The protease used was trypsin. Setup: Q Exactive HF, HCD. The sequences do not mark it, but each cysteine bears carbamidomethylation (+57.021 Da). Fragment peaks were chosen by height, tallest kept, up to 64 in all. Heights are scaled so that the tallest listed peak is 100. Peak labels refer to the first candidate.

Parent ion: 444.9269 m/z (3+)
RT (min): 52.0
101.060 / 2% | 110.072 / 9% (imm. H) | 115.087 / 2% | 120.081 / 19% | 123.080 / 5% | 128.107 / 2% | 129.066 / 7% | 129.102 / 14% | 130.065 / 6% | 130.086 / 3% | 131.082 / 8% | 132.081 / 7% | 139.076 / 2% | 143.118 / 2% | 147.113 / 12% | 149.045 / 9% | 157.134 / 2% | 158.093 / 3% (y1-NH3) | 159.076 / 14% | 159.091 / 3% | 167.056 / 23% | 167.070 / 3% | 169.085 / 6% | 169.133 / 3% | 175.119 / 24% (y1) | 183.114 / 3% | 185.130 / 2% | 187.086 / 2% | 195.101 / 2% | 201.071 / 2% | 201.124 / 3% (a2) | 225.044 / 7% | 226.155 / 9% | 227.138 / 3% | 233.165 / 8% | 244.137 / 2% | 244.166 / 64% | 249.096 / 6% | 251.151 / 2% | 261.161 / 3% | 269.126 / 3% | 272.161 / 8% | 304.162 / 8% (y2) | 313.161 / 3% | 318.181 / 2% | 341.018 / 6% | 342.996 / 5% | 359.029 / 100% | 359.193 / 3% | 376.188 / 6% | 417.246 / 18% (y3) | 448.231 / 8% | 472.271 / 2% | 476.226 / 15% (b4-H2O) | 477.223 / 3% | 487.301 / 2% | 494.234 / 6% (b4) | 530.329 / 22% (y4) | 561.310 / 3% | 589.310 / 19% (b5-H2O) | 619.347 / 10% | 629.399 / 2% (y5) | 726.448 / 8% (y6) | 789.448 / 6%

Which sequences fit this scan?
EVQHLPVLLER
Confidence in the match: 0.99
Next best: none

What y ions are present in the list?
y1, y2, y3, y4, y5 and y6.

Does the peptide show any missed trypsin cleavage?
The peptide contains none.